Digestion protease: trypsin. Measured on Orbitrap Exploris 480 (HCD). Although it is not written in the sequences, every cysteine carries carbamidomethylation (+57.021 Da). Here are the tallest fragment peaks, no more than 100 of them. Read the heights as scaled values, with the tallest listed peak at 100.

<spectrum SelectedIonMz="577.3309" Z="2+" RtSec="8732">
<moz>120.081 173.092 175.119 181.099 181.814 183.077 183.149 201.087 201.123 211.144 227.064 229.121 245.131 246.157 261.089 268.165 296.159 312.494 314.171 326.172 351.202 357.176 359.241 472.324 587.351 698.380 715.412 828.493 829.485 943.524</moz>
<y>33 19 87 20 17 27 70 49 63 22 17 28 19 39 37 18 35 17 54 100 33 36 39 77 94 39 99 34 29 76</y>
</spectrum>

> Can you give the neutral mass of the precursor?
The m/z less the proton mass (1.00728), all multiplied by 2, is 1152.647 Da.

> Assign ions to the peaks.
y(1) +R 175.119
y(2) +A 246.157
y(3) +L 359.241
y(4) +L 472.324
y(5) +D 587.351
y(6) +Q 715.412
y(7) +I 828.493
y(8) +D 943.524
b(2) +PI 211.144
b(3) +D 326.172
y(6)-NH3 698.380
a(2) 183.149
int(DIQ) 357.176

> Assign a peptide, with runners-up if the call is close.
- PIDIQDLLAR | 99%